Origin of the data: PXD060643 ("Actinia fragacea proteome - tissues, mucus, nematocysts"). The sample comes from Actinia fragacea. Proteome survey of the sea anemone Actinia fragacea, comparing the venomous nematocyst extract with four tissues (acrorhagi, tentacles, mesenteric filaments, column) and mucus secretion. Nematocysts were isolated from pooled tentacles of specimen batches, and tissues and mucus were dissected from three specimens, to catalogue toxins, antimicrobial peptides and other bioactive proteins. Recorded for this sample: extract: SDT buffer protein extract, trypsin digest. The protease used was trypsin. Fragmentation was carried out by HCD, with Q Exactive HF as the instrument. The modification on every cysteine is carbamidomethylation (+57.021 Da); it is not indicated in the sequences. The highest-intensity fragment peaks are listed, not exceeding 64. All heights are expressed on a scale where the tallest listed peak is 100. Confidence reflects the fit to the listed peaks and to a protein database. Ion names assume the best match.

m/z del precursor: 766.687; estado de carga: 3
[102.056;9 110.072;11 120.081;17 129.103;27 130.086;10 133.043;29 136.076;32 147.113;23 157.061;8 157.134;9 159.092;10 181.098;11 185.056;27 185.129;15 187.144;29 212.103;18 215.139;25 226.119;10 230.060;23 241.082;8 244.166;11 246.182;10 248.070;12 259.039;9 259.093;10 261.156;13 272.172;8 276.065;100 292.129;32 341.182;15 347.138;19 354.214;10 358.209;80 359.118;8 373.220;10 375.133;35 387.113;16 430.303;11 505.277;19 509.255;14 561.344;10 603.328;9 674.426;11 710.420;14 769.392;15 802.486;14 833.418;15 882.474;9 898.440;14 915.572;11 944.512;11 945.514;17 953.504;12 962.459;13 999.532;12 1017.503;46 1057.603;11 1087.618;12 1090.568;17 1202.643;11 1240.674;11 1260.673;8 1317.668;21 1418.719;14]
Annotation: nothing assigned
Match: none found